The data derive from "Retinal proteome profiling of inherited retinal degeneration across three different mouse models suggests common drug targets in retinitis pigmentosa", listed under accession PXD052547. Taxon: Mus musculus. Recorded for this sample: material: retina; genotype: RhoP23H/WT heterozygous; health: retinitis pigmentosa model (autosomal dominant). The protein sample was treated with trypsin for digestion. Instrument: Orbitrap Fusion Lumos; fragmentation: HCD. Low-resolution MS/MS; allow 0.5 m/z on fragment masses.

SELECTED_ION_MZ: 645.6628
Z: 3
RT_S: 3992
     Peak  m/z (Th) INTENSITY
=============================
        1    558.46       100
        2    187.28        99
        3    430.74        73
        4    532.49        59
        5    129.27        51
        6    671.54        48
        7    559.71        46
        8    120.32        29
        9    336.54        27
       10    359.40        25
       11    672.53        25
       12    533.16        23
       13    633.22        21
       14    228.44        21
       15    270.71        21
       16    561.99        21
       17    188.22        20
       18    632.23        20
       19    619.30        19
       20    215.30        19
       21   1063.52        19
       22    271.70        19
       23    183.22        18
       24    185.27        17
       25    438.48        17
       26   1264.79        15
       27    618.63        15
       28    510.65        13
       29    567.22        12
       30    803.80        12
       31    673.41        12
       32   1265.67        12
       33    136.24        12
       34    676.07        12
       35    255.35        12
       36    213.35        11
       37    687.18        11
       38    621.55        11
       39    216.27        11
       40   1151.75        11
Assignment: TLDSWR(cit)DEFLIQASPR
Estimated probability: 0.55
Competing matches: TLDSWRDEFLIQASPR as its M+1 isotope (confidence 0.30)
Deamidation and a 13C precursor both add about 1 Da.
Protein: Ras-related protein Rab-7a (Rab7a, P51150)
Location: 98-113
Identified fragments under the best match: 359.40: y3, 558.46: y5, 671.54: y6, 336.54: y6^2, 803.80: y13^2, 215.30: b2, 438.48: b7^2, 1151.75: b9, 1264.79: b10, 633.22: b10^2, 255.35: y2-NH3, 187.28: a2, 120.32: immonium F, 672.53: y6+i, 1265.67: b10+i